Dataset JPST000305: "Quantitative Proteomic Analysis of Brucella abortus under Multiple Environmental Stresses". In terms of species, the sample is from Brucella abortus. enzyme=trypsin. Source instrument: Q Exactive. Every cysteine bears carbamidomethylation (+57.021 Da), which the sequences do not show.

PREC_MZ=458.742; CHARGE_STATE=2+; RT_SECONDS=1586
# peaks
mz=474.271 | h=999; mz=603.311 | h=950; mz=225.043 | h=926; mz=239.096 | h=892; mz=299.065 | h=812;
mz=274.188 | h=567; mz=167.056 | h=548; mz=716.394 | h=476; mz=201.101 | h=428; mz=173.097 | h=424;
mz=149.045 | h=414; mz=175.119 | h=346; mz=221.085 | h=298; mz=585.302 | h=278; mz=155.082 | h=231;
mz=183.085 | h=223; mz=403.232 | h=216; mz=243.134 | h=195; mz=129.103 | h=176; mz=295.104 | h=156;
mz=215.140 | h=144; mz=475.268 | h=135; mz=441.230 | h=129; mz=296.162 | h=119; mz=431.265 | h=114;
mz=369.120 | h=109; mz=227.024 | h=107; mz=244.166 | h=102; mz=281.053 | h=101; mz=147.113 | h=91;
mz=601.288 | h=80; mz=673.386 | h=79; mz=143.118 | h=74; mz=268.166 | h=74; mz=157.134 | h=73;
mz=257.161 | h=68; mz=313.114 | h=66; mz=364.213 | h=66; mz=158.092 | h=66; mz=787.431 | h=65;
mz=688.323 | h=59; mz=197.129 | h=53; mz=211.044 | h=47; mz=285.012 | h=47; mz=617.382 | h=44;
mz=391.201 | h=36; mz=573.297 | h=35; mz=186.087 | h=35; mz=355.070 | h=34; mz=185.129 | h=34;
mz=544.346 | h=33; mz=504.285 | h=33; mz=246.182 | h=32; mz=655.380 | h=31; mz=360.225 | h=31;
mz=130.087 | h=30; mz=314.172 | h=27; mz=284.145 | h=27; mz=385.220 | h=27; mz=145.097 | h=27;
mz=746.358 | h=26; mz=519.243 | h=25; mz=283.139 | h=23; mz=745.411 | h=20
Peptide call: EALEAEVR, probability 99%
Calculated mass: 915.4662 Da; Share of listed intensity explained: 34%; Cleavages seen: 7 of 7; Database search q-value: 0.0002; From protein: Uncharacterized protein (BruAb1_1798, Q57B70); Position in protein: 482-489; Precursor neutral mass: 915.469 Da
Fragment assignments: y_1-NH3 158.092, y_1 175.119, y_2-NH3 257.161, y_2 274.188, b_3-H2O 296.162, b_3 314.172, y_3-H2O 385.220, y_3 403.232, y_4 474.271, y_5-H2O 585.302, y_5 603.311, y_6 716.394, y_7 787.431